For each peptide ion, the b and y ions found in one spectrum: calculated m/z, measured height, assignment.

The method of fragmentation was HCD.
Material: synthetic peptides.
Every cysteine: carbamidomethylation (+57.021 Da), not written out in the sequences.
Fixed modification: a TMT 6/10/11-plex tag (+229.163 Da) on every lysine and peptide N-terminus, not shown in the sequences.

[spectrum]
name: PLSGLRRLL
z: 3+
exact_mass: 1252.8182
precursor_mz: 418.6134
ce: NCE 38
Peak	mz	abundance %	Ion
1	132.102	13	y1
2	245.186	5	y2
3	327.223	24	b1
4	364.250	5	y6++
5	401.287	20	y3
6	407.767	9	y7++
7	427.276	29	b6++
8	440.307	100	b2
9	464.309	9	y8++
10	505.327	9	b7++
11	527.339	24	b3
12	557.388	2	y4
13	584.361	40	b4
14	697.445	4	b5
15	814.526	7	y7
16	853.546	2	b6
17	927.610	4	y8

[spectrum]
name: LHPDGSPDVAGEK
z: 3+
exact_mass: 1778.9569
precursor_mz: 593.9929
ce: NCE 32
Peak	mz	abundance %	Ion
1	343.254	6	b1
2	346.700	12	b4++
3	375.211	8	b5++
4	376.276	24	y1
5	418.727	27	b6++
6	472.766	12	y7++
7	480.313	41	b2
8	505.318	10	y2
9	524.767	100	b8++
10	562.340	73	y3
11	574.301	24	b9++
12	609.819	12	b10++
13	633.377	67	y4
14	638.330	4	b11++
15	650.833	6	y11++
16	692.393	6	b4
17	732.445	16	y5
18	749.414	6	b5
19	836.446	22	b6
20	847.472	10	y6
21	944.525	14	y7
22	1048.526	10	b8
23	1147.594	2	b9

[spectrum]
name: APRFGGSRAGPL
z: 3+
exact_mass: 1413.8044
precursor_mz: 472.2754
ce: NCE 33
Peak	mz	abundance %	Ion
1	229.155	93	y2
2	277.684	100	b3++
3	286.176	15	y3
4	301.207	62	b1
5	351.218	5	b4++
6	357.213	8	y4
7	357.698	3	y8++
8	379.729	3	b5++
9	408.240	5	b6++
10	431.233	7	y9++
11	451.756	7	b7++
12	513.314	3	y5
13	529.806	2	b8++
14	557.809	16	y11++
15	593.836	5	b10++
16	600.346	5	y6
17	657.368	13	y7
18	714.389	28	y8
19	861.458	20	y9

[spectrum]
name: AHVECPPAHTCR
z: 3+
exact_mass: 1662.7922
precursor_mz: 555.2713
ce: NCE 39
Peak	mz	abundance %	Ion
1	175.119	6	y1
2	219.637	18	b2++
3	269.171	12	b3++
4	287.132	11	y4++
5	301.207	18	b1
6	322.650	3	y5++
7	333.692	35	b4++
8	335.150	3	y2
9	371.177	20	y6++
10	413.708	22	b5++
11	419.703	33	y7++
12	436.197	13	y3
13	438.266	100	b2
14	462.234	4	b6++
15	537.335	22	b3
16	573.256	19	y4
17	644.293	21	y5
18	666.377	32	b4
19	682.303	3	y11++
20	741.346	77	y6
21	826.408	13	b5
22	838.399	48	y7
23	998.430	10	y8
24	1127.472	4	y9

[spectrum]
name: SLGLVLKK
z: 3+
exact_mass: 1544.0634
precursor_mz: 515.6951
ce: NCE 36
Peak	mz	abundance %	Ion
1	317.202	65	b1
2	367.270	20	y2++
3	376.276	65	y1
4	423.812	45	y3++
5	430.286	35	b2
6	473.347	45	y4++
7	487.308	35	b3
8	529.889	20	y5++
9	558.399	100	y6++
10	585.405	45	b7++
11	600.392	60	b4
12	614.941	85	y7++
13	699.460	50	b5
14	733.534	25	y2
15	812.544	20	b6
16	846.618	30	y3
17	945.686	20	y4
18	1115.792	5	y6